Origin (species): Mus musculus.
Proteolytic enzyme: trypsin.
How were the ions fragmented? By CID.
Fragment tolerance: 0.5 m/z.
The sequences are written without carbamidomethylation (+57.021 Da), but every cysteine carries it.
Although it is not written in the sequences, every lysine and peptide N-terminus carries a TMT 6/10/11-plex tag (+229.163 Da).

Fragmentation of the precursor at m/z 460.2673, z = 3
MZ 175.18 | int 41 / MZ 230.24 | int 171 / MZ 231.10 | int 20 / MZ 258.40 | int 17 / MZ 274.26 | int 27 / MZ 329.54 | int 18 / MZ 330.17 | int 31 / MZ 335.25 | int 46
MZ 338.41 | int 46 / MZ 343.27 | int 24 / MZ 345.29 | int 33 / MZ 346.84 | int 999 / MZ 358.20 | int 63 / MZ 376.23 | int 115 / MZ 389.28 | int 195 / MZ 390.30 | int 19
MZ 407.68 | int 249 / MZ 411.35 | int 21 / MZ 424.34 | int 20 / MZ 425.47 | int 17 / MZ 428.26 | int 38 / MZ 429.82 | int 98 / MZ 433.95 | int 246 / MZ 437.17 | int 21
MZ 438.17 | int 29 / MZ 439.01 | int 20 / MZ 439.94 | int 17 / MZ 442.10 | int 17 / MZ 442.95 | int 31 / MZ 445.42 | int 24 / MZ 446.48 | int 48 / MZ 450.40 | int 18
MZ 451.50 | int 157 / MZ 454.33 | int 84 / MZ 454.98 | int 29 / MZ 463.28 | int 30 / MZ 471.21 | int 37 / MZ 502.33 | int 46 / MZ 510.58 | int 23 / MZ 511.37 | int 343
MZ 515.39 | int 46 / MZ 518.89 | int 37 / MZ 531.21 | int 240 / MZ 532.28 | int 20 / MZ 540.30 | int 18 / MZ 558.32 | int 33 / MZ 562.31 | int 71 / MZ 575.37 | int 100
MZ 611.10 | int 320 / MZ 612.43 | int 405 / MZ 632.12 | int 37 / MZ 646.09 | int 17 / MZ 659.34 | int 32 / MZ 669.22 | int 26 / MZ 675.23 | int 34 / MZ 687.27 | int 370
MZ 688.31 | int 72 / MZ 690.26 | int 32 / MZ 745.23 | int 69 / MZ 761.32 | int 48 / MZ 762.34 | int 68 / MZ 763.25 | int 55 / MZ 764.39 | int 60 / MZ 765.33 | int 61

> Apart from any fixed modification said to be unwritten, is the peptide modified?
No, none.

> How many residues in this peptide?
Its length is 7 residues.

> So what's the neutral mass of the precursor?
1377.780 Da, i.e. (m/z − 1.00728) × 3.

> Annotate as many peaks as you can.
376.23 (y1 +K); 411.35 (y4^2+ +ECR); 518.89 (y6^2+ +QS); 343.27 (b1 +L); 471.21 (b2 +Q); 558.32 (b3 +S); 687.27 (b4 +E); 502.33 (b6^2+ +CR); 688.31 (b4 13C)

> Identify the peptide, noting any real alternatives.
  LQSECRK (prob. 0.99)